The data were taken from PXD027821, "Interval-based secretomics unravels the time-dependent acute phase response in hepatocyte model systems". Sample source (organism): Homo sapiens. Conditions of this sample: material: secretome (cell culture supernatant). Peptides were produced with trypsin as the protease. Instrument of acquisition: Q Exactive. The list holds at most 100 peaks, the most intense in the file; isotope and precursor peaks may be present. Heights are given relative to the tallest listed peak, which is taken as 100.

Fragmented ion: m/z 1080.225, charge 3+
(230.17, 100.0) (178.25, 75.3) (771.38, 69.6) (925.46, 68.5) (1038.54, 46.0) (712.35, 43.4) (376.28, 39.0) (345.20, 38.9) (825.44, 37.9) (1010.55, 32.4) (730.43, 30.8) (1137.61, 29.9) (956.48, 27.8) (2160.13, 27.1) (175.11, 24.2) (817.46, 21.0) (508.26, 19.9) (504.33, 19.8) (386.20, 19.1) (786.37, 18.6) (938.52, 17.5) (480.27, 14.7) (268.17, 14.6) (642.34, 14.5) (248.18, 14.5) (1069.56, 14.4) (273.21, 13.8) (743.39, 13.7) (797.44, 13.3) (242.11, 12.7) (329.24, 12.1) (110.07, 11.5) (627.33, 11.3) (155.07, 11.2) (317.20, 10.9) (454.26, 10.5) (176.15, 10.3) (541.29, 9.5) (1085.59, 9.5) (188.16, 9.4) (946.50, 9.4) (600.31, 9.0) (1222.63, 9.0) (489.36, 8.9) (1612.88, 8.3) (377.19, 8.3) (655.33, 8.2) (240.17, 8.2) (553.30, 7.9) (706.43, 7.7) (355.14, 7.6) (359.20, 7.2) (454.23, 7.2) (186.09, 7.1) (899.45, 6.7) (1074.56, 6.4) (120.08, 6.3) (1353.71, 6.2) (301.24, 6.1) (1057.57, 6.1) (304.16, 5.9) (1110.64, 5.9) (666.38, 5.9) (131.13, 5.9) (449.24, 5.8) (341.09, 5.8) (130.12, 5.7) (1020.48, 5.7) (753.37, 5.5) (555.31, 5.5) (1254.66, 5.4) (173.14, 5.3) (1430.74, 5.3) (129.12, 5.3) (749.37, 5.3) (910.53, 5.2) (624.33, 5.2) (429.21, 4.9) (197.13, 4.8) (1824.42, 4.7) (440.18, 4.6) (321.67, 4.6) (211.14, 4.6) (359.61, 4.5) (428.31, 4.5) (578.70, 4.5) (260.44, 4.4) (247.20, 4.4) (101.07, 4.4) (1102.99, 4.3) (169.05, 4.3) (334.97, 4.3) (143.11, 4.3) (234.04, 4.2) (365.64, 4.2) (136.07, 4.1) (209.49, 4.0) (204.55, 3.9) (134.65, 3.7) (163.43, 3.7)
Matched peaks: 304.16 is y2+; 1020.48 is y9+; 317.20 is b1+; 454.26 is b2+; 541.29 is b3+; 642.34 is b4+; 321.67 is b4++; 771.38 is b5+; 386.20 is b5++; 925.46 is b7+; 1038.54 is b8+; 1137.61 is b9+; 600.31 is y5-CH4SO+; 899.45 is y8-CH4SO+; 956.48 is y9-CH4SO+; 1069.56 is y10-CH4SO+; 1353.71 is y13-CH4SO+; 786.37 is y15-H2O++; 624.33 is b4-H2O+; 753.37 is b5-H2O+; 377.19 is b5-H2O++; 454.23 is b7-H2O++; 743.39 is a5+; 1010.55 is a8+; 1074.56 is parent-NH3+++; 268.17 is internal PGL; 230.17 is whole tag
Likeliest peptide: [+229.1629]-SHSTEPGLVLTLGQGDVGQLGLGENVM[+15.9949]ER, probability 90%
Chemical formula: C134[13C]4H229N38[15N]O48S; Calculated mass: 3237.6502 Da; Matched intensity: 41%; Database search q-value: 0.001; Protein match: Regulator of chromosome condensation (RCC1, P18754); Position in protein: 29-57; Neutral mass: 3237.653 Da; Order not shown by the fragments: P6-G7, L10-L20, G21-M27, E28-R29